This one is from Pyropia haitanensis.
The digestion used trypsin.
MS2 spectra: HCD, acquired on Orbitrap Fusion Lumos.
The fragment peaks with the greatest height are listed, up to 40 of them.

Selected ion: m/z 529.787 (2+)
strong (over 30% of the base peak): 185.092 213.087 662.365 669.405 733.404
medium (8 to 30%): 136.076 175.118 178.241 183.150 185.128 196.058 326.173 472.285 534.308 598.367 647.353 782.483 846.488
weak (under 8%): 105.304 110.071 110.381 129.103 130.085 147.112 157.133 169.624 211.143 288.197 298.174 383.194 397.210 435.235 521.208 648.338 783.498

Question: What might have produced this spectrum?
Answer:
- DPIAQVM[Oxidation]LR (confident)

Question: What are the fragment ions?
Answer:
- y6, 733.40
- y6-64, 669.41
- y5, 662.37
- b2, 213.09
- a2, 185.09
- y7, 846.49
- y4, 534.31
- y5-64, 598.37
- b3, 326.17
- y1, 175.12
- internal PI-28, 183.15
- internal IA, 185.13
- internal PI, 211.14
- internal IA-28, 157.13
- y3, 435.24
- a3, 298.17
- b4, 397.21

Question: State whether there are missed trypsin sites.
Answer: There are none.

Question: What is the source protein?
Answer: Uncharacterized protein (I4F81_009731, A0ACC3CAP4, Pyropia yezoensis), residues 1176 to 1184.

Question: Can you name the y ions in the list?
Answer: y1, y3, y4, y5, y6 and y7.